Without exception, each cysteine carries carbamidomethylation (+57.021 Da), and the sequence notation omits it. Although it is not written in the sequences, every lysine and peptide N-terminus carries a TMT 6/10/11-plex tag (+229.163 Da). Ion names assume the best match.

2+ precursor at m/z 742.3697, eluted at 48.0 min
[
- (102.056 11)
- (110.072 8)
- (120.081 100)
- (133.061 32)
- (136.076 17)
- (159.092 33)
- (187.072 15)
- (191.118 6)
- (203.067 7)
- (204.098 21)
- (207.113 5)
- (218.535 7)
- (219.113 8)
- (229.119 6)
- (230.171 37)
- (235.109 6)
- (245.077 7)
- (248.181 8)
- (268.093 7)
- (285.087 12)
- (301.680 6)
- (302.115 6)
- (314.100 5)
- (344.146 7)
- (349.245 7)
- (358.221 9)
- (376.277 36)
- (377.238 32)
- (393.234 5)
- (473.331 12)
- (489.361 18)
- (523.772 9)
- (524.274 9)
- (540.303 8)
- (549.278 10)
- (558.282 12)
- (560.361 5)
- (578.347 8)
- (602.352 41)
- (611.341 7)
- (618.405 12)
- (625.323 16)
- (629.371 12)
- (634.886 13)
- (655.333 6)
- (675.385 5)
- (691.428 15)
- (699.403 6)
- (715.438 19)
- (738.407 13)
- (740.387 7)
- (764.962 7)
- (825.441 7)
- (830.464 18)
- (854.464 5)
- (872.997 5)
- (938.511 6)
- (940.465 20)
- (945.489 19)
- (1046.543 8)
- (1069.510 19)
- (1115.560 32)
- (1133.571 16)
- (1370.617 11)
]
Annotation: 133.061 y1 +N | 204.098 y2 +A | 377.238 b1 +F | 602.352 b3 +PQ | 715.438 b4 +L | 830.464 b5 +D | 945.489 b6 +D | 1046.543 b7 +T | 1133.571 b8 +S | 187.072 y2-NH3 | 1115.560 b8-H2O | 349.245 a1 | 344.146 int(LDD) | 120.081 immonium F | 230.171 whole tag
Sequence: FPQLDDTSFAN
Conf.: confident
PTMs: only the fixed ones | Bond coverage: 9 of 10 | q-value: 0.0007 | From protein: Fatty acid synthase (Fasn, P12785) | Protein's organism: Rattus norvegicus | Peptide ends: one end was not made by the enzyme

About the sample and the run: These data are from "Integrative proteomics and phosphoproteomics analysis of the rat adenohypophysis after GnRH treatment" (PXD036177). The sample originates from Rattus norvegicus. The peptides result from digestion with trypsin. Fragmentation: HCD; instrument: Q Exactive HF.